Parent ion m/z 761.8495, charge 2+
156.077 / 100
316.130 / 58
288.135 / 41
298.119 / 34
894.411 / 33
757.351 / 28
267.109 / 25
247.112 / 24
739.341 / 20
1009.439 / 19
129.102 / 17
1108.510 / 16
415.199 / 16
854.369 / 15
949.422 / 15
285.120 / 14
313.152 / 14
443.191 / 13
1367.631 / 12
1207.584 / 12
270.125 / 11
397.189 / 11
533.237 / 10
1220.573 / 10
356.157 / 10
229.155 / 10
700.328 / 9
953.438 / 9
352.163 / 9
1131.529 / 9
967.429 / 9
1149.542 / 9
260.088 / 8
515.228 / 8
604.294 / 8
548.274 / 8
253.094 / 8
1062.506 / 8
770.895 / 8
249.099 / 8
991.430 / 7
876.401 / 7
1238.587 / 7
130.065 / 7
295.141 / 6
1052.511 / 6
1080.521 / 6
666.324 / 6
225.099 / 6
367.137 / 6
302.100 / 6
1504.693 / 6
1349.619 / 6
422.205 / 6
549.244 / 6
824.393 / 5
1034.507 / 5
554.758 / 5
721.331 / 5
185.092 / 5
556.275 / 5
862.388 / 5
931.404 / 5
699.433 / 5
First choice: EWVVDHGGSISAEH 99%
Precursor mass error: -0.2 ppm
Share of listed intensity explained: 72%
Bonds covered: 11 of 13
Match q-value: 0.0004
Source protein: D-2-hydroxyglutarate dehydrogenase, mitochondrial (dhgd-1, G5EE46)
Position in protein: 433-446
Species: Caenorhabditis elegans
Neutral mass: 1521.684 Da
Peptide ends: one end was not made by the enzyme
Order taken from the database: E1-W2, G8-S9
Annotated peaks: y1 156.077; internal-DH-CO 225.099; internal-DH 253.094; y2-H2O 267.109; y2 285.120; a2 288.135; b2-H2O 298.119; b2 316.130; internal-VDH 352.163; y3 356.157; internal-DHGG 367.137; b3-H2O 397.189; b3 415.199; y4 443.191; y11++ 554.758; y5 556.275; y12++ 604.294; y7 700.328; y8-H2O 739.341; y8 757.351; b8-H2O 862.388; y9-H2O 876.401; y9 894.411; b9-H2O 949.422; b9 967.429; y10-H2O 991.430; y10 1009.439; b10-H2O 1062.506; b10 1080.521; y11 1108.510; b11-H2O 1149.542; y12 1207.584; b12-H2O 1220.573; b12 1238.587; b13-H2O 1349.619; b13 1367.631

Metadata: The sample was sourced from Caenorhabditis elegans. Cleavage enzyme: chymotrypsin.